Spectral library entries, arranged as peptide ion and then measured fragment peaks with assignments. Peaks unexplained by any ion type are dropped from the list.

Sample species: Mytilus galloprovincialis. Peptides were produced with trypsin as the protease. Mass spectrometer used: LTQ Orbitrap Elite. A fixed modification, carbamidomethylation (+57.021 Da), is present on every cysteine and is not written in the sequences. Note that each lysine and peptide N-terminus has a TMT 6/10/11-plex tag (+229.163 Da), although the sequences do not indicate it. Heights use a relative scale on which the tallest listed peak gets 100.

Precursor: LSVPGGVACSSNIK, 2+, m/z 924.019
(212.1016, 7) PGG internal
(230.1684, 87) whole tag
(311.1696, 9) VPGG internal
(315.2565, 24) a1
(343.2515, 34) b1
(376.2727, 26) y1
(382.2051, 5) PGGVA internal
(402.2891, 13) a2
(412.2718, 12) b2-H2O
(430.2830, 100) b2
(489.3564, 9) y2
(501.3563, 29) a3
(511.3399, 7) b3-H2O
(529.3495, 23) b3
(603.3994, 6) y3
(690.4287, 5) y4
(740.4443, 9) b6
(777.4611, 5) y5
(839.5098, 7) b7
(910.5456, 5) b8
(937.4825, 7) y6
(1008.5236, 11) y7
(1070.5684, 4) b9
(1221.6298, 6) y10
(1318.6787, 34) y11
ID confidence: high

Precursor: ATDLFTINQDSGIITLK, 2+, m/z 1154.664
(230.1706, 44) whole tag
(243.1091, 5) NQ internal
(273.2120, 13) a1
(301.2074, 15) b1
(374.2631, 4) a2
(376.2762, 23) y1
(489.3606, 10) y2
(517.2820, 100) b3
(590.4077, 26) y3
(630.3676, 36) b4
(703.4912, 10) y4
(749.4375, 12) a5
(777.4357, 38) b5
(860.4713, 20) b6-H2O
(873.5927, 6) y6
(878.4844, 19) b6
(960.6277, 7) y7
(991.5641, 5) b7
ID confidence: high